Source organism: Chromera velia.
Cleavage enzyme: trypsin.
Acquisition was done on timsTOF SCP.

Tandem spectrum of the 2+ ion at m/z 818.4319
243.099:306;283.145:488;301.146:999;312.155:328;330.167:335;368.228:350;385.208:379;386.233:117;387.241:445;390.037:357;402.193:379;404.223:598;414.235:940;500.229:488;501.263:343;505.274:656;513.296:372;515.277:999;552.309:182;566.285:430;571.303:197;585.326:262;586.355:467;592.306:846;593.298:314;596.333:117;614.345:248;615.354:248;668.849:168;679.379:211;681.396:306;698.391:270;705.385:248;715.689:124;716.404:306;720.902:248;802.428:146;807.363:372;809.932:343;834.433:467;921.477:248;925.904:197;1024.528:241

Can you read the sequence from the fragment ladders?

For the precursor at m/z 818.4319 in charge state 2+, the neutral mass is 1634.849 Da.

y series, read from the C-terminus, starting from water plus a proton (19.018):
y? 404.223: +385.205 = a gap (residues unknown)
y? 505.274: +101.051 = T
y? 592.306: +87.032 = S
y? 705.385: +113.079 = L/I
y? 834.433: +129.048 = E
y? 921.477: +87.044 = S
From: last y ion; to: whole peptide (MH+); difference: 714.38 = a gap (residues unknown)

Reading the b ions from the N-terminus, with a proton (1.007) as the start:
b? 301.146: +300.139 = a gap, perhaps H + Y, or N + W
b? 414.235: +113.089 = L/I
b? 515.277: +101.042 = T
b? 614.345: +99.068 = V
b? 802.428: +188.083 = a gap, perhaps S + T

Given the precursor mass, the b ion at 614.345 and the y ion at 921.477 break bonds that are 101.04 apart: T

Sequence with mass gaps: [gap 300.139]LTVTSELST[gap 385.205]. I and L are not distinguished.

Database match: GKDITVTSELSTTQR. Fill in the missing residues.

300.139 = GKD (calculated 300.143)
385.205 = TQR (calculated 385.207)
Its calculated mass is 1634.848 Da, and the precursor gives 1634.849.

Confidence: 0.99
Interpreted peaks: 404.223 -> y3, 505.274 -> y4, 592.306 -> y5, 705.385 -> y6, 834.433 -> y7, 921.477 -> y8, 301.146 -> b3, 414.235 -> b4, 515.277 -> b5, 614.345 -> b6, 802.428 -> b8, 283.145 -> b3-H2O, 596.333 -> b6-H2O, 586.355 -> a6, 809.932 -> prec-NH3 2+, 312.155 -> internal DIT-H2O, 330.167 -> internal DIT